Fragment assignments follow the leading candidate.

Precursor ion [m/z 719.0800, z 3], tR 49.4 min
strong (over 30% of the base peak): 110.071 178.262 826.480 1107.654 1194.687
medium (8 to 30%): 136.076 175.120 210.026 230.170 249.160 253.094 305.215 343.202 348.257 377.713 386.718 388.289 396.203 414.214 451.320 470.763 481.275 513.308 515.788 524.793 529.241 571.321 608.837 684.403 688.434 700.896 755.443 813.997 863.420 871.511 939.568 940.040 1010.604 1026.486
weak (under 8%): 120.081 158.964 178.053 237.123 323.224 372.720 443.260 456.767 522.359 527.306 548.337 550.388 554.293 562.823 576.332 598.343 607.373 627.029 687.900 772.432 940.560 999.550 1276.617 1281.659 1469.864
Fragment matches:
175.120,y1 +R
571.321,y5
684.403,y6 +L
755.443,y7 +A
826.480,y8 +A
939.568,y9 +I
1010.604,y10 +A
1107.654,y11 +P
1194.687,y12 +S
813.997,y13++ +K(tmtpro)
871.511,y14++ +D
940.040,y15++ +H
627.029,y15+++
414.214,b3 +YIH
529.241,b4 +D
481.275,b5++ +K(tmtpro)
524.793,b6++ +S
608.837,b8++ +PA
700.896,b10++ +IA
554.293,y5-NH3
396.203,b3-H2O
515.788,b6-H2O++
249.160,a2
253.094,HD internal
548.337,DK(tmtpro) internal
688.434,K(tmtpro)SPA internal
772.432,HDK(tmtpro)S internal
110.071,imm H
136.076,imm Y
305.215,intact tag
Possible peptides:
1. YIHDK(tmtpro)SPAIAALGPIER 0.99
PTMs: a TMTpro tag on K5
Chemical formula: C92[13C]7H160N24[15N]2O27
Monoisotopic mass: 2154.2122 Da
Intensity explained: 64%
Cleavages seen: 12 of 16
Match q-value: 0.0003
Protein: Mitochondrial-processing peptidase subunit beta (Pmpcb, Q9CXT8)
Residues: 457-473
Stretches of unproven order: Y1-I2, G13-E16

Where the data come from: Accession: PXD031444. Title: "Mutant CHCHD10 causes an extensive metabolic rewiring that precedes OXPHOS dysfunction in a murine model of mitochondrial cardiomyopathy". The biological material was derived from Mus musculus. The sample: material: heart. The digest was prepared with trypsin. Acquired on Orbitrap Fusion Lumos with HCD.